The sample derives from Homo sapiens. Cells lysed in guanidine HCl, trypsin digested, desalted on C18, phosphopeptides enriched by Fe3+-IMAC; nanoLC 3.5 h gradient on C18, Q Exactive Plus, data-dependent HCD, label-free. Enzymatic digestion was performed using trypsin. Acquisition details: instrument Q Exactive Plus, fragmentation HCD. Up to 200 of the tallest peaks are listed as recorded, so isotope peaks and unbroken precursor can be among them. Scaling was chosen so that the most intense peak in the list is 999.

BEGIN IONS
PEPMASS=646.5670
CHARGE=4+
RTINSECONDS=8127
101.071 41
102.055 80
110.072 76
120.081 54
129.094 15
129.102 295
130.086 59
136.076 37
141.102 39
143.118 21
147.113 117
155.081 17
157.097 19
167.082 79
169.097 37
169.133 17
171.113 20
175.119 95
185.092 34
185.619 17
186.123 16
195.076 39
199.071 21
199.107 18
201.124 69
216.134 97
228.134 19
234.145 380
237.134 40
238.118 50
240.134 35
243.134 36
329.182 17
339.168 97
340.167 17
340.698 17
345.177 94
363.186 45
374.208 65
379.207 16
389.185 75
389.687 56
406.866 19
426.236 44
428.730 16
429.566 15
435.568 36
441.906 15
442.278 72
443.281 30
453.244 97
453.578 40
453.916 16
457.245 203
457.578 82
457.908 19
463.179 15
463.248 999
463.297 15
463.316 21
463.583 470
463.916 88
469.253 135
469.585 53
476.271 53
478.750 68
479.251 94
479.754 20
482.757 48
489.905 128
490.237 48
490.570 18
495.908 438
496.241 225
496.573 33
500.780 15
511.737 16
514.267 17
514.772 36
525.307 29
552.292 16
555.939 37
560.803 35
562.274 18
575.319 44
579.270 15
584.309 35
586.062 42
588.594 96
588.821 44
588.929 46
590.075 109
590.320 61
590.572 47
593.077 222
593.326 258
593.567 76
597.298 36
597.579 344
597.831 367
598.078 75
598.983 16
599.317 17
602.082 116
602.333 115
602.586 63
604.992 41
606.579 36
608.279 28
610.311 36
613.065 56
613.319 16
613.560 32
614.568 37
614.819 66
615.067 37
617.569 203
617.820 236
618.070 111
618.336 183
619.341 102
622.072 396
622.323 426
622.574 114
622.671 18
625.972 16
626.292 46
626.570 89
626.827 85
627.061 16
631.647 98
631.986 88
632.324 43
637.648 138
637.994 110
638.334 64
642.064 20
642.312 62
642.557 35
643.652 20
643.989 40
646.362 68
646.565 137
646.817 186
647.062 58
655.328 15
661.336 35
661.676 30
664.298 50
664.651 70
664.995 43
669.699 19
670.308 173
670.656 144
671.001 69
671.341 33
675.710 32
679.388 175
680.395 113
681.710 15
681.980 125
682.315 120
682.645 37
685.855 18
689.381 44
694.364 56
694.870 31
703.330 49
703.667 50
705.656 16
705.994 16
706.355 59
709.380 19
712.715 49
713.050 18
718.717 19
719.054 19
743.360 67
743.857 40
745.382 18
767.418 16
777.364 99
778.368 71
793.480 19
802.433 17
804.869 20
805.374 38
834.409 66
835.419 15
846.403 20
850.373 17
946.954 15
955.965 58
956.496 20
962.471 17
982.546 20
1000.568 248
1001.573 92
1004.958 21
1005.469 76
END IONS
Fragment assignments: 622.32 parent-H3PO4 4+ 13C, 622.07 parent-H3PO4 4+, 234.15 y2, 129.10 y1-H2O, 1000.57 y9, 646.82 parent 4+ 13C, 670.31 b17 3+, 646.57 parent 4+, 147.11 y1, 622.57 parent-H3PO4 4+ 13C2, 216.13 y2-H2O, 345.18 y3-H2O, 1001.57 y9 13C, 102.06 imm(E), 743.36 b13-H3PO4 2+, 642.31 parent-NH3 4+, 130.09 y1-NH3, 647.06 parent 4+ 13C2, 955.97 b17-H3PO4 2+, 476.27 y4, 703.67 b18 3+ 13C, 703.33 b18 3+, 482.76 b9-H3PO4 2+, 626.29 y11-NH3 2+, 363.19 y3, 689.38 y6, 743.86 b13-H3PO4 2+ 13C, 560.80 b10-H3PO4 2+, 642.56 parent-NH3 4+ 13C, 1004.96 b17 2+, 642.06 parent-H2O 4+, 406.87 b10 3+, 185.62 b3 2+
Match: RGRLPNNSS(ph)RPST(ph)PTINVLESK (30%) / RGRLPNNS(ph)SRPST(ph)PTINVLESK (20%) / RGRLPNNSS(ph)RPS(ph)TPTINVLESK (15%) / RGRLPNNS(ph)SRPS(ph)TPTINVLESK (10%)